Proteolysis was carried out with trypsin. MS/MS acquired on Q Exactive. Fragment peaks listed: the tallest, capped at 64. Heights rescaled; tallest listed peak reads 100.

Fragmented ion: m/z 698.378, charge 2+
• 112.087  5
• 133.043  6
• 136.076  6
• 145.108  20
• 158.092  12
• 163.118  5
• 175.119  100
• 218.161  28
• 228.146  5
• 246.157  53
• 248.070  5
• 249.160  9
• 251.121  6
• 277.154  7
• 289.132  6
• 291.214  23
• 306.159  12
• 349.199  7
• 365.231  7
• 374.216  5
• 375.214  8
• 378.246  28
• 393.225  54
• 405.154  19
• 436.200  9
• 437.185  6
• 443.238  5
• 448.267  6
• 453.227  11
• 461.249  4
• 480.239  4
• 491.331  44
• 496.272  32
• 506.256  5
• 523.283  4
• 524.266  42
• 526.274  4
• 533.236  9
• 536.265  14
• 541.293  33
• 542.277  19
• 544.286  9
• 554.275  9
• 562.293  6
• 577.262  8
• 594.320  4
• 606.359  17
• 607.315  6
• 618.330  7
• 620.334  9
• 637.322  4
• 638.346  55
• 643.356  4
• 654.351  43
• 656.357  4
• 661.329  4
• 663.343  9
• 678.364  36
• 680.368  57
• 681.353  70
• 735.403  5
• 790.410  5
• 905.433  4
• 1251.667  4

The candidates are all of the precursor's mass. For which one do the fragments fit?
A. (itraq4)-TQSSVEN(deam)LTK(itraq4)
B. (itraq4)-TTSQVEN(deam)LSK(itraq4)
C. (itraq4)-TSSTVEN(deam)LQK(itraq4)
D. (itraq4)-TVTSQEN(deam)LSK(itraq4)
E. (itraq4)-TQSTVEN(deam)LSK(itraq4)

(E)
Per candidate, the matched b and y ions number 5 for A, 9 for B, 3 for C, 9 for D and 11 for E.

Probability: 99%
Assignments: 145.11: whole tag, 218.16: a1, 246.16: b1, 291.21: y1, 374.22: b2, 378.25: y2, 443.24: b3-H2O, 461.25: b3, 491.33: y3, 544.29: b4-H2O, 562.29: b4, 606.36: y4, 643.36: b5-H2O, 735.40: y5, 790.41: b6, 905.43: b7